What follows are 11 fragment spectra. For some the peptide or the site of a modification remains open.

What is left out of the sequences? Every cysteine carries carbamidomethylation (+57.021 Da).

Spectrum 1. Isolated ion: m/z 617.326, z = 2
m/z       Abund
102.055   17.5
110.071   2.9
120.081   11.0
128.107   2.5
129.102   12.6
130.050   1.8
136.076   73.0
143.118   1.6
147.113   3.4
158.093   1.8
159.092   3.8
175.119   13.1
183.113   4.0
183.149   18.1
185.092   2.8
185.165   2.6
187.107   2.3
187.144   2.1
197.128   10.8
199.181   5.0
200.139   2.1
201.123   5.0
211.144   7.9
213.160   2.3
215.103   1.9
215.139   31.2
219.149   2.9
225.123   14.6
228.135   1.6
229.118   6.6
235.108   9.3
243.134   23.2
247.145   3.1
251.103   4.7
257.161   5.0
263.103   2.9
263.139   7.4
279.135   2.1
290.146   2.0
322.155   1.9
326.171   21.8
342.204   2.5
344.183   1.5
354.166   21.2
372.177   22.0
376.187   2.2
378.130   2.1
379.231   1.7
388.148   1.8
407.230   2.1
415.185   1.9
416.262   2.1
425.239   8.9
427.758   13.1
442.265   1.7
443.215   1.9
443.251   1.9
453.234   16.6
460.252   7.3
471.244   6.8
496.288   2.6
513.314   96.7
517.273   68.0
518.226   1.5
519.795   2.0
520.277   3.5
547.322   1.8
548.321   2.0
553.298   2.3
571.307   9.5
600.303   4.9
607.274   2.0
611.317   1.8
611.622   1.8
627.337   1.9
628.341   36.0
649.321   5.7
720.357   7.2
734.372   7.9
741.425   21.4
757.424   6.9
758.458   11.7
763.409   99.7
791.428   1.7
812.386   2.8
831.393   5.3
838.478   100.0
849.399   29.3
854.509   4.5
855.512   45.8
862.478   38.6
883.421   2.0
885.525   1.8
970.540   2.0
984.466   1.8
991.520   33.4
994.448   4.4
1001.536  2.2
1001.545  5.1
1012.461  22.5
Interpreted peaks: 175.119 -> y1; 290.146 -> y2; 460.252 -> y4; 517.273 -> y5; 763.409 -> y7; 862.478 -> y8; 991.520 -> y9; 243.134 -> b2; 372.177 -> b3; 471.244 -> b4; 158.093 -> y1-NH3; 225.123 -> b2-H2O; 354.166 -> b3-H2O; 453.234 -> b4-H2O; 600.303 -> b5-H2O; 102.055 -> a1; 215.139 -> a2; 344.183 -> a3; 443.251 -> a4; 228.135 -> internal GGL; 342.204 -> internal LEV; 376.187 -> internal EVF; 120.081 -> imm(F)
Candidate sequences:
- ELEVFVGGLDR, probability 0.95
Matched intensity: 38%
Cleavages seen: 7 of 10

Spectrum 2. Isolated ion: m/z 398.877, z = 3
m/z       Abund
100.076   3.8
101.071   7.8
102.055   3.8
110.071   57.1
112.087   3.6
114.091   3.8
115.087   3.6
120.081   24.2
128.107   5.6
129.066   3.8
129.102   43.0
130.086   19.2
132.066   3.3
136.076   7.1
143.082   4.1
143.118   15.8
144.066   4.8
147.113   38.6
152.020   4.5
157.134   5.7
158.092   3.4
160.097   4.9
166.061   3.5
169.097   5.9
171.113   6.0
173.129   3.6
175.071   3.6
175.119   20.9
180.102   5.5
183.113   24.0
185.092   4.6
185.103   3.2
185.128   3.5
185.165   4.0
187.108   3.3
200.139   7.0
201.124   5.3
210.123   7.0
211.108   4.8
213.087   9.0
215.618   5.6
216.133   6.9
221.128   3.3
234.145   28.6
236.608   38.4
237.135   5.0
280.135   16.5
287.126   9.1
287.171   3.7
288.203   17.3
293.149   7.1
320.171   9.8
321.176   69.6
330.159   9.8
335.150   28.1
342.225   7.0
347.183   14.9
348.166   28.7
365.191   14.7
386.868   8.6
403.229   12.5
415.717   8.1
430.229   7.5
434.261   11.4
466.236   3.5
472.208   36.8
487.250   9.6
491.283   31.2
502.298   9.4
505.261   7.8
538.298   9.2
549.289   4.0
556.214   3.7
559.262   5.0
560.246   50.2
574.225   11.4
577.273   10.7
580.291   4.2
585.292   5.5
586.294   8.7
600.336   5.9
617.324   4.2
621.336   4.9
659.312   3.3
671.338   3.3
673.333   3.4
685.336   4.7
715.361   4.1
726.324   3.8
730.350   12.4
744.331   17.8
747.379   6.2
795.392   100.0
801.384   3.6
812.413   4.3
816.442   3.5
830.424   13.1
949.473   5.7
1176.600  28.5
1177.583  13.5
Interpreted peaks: nothing assigned
Candidate sequences: unknown

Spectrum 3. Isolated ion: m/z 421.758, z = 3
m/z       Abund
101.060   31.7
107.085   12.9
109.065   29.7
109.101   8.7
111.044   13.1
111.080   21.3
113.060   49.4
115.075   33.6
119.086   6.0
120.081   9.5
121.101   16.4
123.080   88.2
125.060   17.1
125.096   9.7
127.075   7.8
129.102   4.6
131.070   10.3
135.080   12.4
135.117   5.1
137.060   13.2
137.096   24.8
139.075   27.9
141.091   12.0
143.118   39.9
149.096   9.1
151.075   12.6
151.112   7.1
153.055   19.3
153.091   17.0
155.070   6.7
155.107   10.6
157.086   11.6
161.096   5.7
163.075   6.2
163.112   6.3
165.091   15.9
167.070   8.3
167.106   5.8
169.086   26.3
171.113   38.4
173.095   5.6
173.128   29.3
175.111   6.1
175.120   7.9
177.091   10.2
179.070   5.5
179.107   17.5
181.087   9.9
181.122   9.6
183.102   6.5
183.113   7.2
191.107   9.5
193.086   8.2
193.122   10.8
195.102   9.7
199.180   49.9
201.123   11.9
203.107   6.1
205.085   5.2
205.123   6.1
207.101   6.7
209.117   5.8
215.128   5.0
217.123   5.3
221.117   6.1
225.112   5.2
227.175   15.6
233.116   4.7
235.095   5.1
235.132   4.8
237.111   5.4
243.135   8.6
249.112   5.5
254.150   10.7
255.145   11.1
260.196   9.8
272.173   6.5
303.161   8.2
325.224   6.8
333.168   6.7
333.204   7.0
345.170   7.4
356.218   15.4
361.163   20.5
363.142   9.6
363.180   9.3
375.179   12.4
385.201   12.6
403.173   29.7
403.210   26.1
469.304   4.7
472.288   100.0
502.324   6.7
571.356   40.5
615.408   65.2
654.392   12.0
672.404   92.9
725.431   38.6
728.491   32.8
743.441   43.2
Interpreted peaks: nothing assigned
Candidate sequences: none found

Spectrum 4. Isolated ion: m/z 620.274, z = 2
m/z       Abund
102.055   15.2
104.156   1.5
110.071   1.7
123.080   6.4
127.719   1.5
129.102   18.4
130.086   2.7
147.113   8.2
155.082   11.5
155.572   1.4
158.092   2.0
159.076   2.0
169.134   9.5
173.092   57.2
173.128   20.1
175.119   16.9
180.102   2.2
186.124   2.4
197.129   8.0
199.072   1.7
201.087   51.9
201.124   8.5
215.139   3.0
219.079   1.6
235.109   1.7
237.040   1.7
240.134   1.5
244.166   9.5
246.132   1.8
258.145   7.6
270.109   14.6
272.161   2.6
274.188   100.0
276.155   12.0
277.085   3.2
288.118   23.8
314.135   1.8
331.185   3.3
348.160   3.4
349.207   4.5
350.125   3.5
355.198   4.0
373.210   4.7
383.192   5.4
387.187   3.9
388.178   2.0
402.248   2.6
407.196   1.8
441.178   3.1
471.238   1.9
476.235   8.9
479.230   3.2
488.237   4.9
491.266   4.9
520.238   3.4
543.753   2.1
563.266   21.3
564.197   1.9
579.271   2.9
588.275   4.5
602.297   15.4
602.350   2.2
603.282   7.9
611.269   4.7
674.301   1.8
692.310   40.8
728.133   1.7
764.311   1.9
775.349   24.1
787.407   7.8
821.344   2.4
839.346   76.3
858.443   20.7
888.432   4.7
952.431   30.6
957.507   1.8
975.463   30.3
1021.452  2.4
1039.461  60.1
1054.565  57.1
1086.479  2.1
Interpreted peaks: nothing assigned
Candidate sequences: unidentified

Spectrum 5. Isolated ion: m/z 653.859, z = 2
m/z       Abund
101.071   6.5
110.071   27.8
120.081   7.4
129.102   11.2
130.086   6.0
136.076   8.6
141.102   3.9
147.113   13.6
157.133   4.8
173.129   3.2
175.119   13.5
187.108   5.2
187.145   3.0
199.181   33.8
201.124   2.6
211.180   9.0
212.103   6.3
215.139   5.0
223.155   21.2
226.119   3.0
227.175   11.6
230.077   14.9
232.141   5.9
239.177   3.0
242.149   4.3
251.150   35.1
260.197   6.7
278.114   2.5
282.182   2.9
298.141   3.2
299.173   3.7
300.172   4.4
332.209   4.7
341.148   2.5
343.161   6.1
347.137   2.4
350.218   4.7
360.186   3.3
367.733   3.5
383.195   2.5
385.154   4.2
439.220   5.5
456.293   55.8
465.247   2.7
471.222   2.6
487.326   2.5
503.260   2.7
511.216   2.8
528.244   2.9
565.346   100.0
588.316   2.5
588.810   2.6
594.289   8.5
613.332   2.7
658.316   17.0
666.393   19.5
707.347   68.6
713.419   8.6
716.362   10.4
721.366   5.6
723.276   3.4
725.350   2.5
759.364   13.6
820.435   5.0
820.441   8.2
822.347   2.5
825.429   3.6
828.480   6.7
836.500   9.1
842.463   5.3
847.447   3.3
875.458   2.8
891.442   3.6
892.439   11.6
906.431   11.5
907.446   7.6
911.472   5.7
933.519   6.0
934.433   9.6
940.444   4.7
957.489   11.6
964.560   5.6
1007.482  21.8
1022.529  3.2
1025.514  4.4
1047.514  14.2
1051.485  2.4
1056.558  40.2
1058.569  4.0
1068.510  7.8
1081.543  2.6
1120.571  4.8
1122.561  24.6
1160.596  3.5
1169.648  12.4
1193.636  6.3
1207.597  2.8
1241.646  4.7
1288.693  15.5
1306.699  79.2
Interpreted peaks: nothing assigned
Candidate sequences: unassigned

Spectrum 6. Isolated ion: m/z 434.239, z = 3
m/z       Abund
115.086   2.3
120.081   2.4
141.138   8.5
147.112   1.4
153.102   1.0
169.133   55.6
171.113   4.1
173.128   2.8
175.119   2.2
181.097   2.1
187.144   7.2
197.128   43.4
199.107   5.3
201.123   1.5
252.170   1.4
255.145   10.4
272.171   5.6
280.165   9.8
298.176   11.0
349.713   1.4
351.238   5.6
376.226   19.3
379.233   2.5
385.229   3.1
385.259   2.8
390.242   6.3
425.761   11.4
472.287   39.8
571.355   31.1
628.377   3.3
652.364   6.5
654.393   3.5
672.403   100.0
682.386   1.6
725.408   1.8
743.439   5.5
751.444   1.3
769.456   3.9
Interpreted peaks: nothing assigned
Candidate sequences: no confident match

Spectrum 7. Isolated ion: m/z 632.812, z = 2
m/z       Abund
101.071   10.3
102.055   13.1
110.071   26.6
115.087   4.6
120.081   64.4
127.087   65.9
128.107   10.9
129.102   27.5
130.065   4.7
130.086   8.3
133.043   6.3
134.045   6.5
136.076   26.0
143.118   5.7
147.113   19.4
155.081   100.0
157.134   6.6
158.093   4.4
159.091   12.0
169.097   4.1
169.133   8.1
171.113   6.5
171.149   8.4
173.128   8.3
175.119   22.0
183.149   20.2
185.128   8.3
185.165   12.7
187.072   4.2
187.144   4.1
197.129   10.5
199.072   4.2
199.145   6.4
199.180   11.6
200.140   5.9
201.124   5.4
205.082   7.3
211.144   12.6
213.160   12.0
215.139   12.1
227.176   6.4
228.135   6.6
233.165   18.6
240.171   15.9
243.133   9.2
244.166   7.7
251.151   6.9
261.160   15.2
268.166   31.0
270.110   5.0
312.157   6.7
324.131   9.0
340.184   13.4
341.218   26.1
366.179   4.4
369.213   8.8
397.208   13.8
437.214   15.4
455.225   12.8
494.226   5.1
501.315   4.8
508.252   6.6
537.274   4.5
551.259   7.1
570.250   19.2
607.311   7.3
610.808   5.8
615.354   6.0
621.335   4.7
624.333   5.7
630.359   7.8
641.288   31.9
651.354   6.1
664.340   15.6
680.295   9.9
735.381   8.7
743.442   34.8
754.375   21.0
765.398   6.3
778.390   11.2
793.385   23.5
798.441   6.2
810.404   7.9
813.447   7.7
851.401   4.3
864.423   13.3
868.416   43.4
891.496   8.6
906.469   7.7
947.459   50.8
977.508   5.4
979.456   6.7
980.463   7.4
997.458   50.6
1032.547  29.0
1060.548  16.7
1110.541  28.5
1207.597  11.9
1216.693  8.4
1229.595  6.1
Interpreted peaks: nothing assigned
Candidate sequences: no reliable match

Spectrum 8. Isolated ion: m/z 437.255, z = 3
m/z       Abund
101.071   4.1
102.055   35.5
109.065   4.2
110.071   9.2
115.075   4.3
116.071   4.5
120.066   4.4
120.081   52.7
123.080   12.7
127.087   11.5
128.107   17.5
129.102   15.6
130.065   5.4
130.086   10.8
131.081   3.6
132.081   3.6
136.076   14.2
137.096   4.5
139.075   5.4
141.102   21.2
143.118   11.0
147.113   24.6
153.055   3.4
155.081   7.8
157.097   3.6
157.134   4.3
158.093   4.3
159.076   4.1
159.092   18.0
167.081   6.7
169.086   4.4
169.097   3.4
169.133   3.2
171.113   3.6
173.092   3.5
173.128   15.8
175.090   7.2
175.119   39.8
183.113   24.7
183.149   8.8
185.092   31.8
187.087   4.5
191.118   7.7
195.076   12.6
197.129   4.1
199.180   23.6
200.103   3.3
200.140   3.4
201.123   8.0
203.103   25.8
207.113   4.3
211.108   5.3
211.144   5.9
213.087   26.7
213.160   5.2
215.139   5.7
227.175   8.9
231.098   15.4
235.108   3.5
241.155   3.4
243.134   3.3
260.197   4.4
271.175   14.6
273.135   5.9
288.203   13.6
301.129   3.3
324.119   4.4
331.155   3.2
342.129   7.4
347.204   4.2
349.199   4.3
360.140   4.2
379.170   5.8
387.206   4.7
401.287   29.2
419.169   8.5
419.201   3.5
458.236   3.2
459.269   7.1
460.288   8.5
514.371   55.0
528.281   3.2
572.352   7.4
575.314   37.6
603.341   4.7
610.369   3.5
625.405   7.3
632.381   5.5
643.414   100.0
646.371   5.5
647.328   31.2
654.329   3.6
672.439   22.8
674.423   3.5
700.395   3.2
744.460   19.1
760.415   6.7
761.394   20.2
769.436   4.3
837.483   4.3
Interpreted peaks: 175.119 -> y1; 288.203 -> y2; 401.287 -> y3; 514.371 -> y4; 203.103 -> b2; 158.093 -> y1-NH3; 271.175 -> y2-NH3; 185.092 -> b2-H2O; 120.081 -> imm(F)
Candidate sequences:
- TTSVM(+15.99)LFILLR, probability 0.55

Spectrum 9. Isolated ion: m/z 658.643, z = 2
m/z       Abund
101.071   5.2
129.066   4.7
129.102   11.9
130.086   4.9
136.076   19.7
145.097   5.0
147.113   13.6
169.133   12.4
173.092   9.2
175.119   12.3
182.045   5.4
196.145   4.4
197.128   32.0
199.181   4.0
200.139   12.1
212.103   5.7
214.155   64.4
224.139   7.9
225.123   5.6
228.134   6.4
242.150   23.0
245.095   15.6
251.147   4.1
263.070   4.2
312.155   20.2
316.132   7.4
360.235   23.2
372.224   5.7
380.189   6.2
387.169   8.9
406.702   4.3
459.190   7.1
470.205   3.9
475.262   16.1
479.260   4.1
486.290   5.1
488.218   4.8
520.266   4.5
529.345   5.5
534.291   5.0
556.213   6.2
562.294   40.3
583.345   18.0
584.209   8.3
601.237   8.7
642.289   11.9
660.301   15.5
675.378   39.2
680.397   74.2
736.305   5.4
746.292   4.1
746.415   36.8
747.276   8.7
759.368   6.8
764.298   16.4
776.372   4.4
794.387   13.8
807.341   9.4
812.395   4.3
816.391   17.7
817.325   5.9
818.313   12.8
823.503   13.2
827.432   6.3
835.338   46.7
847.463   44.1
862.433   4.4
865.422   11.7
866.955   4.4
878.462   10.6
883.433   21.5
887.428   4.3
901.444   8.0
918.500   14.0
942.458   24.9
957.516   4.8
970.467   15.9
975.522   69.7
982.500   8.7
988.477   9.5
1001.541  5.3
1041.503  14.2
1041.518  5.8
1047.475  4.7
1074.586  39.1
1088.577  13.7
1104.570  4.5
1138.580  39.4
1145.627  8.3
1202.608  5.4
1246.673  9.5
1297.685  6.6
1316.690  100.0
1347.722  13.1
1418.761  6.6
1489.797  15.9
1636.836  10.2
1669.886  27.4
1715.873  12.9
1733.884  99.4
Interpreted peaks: nothing assigned
Candidate sequences: no confident match

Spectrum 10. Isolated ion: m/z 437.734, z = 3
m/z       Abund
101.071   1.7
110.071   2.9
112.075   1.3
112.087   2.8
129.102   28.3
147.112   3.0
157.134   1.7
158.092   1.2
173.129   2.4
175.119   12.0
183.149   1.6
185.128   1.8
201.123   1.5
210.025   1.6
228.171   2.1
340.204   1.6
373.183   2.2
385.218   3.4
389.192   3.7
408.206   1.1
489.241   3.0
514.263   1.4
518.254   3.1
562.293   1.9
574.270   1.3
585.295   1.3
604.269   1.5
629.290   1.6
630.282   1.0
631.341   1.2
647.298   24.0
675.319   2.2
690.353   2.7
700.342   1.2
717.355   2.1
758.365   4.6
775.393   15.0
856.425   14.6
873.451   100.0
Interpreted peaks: nothing assigned
Candidate sequences: no confident match

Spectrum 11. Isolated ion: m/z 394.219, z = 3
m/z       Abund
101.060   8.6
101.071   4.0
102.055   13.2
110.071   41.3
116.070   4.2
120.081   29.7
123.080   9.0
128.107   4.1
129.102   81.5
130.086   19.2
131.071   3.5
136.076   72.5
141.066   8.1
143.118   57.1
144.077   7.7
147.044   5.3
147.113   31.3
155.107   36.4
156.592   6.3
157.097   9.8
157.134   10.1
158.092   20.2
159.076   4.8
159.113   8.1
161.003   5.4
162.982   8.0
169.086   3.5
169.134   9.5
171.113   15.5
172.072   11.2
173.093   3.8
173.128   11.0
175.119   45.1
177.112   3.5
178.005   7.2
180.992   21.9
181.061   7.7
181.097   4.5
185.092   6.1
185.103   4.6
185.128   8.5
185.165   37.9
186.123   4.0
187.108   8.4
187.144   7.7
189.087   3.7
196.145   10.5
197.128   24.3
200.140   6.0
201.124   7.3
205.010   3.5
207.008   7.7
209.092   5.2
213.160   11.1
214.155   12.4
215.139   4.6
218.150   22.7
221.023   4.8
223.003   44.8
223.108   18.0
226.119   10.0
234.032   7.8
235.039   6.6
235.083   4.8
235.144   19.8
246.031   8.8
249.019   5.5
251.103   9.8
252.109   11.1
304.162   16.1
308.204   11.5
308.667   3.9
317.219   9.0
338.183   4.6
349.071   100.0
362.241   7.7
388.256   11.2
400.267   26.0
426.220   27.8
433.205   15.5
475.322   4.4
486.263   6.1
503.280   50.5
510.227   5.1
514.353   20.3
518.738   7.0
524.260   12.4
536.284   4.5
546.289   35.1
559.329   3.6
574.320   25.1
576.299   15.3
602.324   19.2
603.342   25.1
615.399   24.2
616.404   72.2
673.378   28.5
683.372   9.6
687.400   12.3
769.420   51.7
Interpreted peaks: nothing assigned
Candidate sequences: none found

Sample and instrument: The sample comes from Nicotiana benthamiana. Digestion: trypsin. The software merged each recognised isotope cluster into one peak at charge 1.